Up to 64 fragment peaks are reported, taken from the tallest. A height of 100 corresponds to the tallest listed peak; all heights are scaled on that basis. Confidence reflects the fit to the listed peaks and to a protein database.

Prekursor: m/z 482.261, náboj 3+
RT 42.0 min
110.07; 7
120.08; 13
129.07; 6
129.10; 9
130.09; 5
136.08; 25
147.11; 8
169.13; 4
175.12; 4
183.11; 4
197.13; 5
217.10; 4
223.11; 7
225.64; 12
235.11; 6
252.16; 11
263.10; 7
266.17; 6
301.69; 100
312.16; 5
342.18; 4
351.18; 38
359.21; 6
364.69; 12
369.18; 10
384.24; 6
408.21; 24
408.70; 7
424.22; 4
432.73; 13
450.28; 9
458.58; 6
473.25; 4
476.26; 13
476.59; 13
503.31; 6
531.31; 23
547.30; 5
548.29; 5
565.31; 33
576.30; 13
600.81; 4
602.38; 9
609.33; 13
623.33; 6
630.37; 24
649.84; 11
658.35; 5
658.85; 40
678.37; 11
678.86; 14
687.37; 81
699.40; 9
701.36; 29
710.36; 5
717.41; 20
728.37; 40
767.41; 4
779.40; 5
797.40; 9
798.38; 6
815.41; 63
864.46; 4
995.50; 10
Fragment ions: 147.11 = y1; 450.28 = y3; 225.64 = y3 2+; 565.31 = y4; 728.37 = y5; 364.69 = y5 2+; 815.41 = y6; 408.21 = y6 2+; 609.33 = y9 2+; 658.85 = y10 2+; 687.37 = y11 2+; 458.58 = y11 3+; 129.07 = b2; 384.24 = b4; 531.31 = b5; 630.37 = b6; 717.41 = b7; 359.21 = b7 2+; 995.50 = b9; 576.30 = b10 2+; 649.84 = b11 2+; 129.10 = y1-H2O; 130.09 = y1-NH3; 547.30 = y4-H2O; 548.29 = y4-NH3; 710.36 = y5-H2O; 797.40 = y6-H2O; 798.38 = y6-NH3; 600.81 = y9-NH3 2+; 678.37 = y11-H2O 2+; 678.86 = y11-NH3 2+; 699.40 = b7-H2O; 503.31 = a5; 602.38 = a6; 476.26 = prec-H2O 3+; 476.59 = prec-NH3 3+; 120.08 = F immonium; 136.08 = Y immonium
Candidates:
1. AGVRFVSYDRFK (prob. 99%)
PTMs: none
Calculated monoisotopic mass: 1443.7623 Da
Explained intensity: 67%
Bond coverage: 11 of 11
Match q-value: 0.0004
Measured neutral mass: 1443.761 Da

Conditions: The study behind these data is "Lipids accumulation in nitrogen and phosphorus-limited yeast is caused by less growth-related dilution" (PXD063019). The study's record names Yarrowia lipolytica and Rhodotorula toruloides. The sample: strain: IFO0880; material: cells; method: label-free data-dependent acquisition, Orbitrap Fusion Lumos. Proteolysis was carried out with trypsin. Peptide fragmentation: HCD.